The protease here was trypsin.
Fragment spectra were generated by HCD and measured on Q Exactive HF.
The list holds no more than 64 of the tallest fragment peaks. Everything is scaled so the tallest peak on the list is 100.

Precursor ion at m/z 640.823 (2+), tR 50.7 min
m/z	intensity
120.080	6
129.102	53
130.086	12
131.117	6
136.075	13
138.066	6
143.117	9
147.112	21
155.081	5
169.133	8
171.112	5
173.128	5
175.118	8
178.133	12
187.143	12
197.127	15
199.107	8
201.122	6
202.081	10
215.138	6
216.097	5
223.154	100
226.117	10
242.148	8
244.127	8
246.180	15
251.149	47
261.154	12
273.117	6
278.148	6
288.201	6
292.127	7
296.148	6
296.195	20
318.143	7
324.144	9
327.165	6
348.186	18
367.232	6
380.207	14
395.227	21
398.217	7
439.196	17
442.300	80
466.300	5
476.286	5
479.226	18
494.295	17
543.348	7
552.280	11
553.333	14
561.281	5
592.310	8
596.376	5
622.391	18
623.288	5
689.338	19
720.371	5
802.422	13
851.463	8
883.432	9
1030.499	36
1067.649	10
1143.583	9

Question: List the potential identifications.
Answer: HIFYQIMSNK
Probability: 99%
Other contenders: nothing close

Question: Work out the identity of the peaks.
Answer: immonium F 120.080, y1-H2O 129.102, y1-NH3 130.086, immonium Y 136.075, y1 147.112, int SN 202.081, a2 223.154, int QI 242.148, y2-NH3 244.127, b2 251.149, y2 261.154, int YQ 292.127, y3 348.186, b3-H2O 380.207, b3 398.217, int FYQ 439.196, y4 479.226, int IFYQ 552.280, b4 561.281, y5 592.310, b5 689.338, y6 720.371, b6 802.422, y7 883.432, y8 1030.499, y9 1143.583

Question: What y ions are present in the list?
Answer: y1, y2, y3, y4, y5, y6, y7, y8 and y9.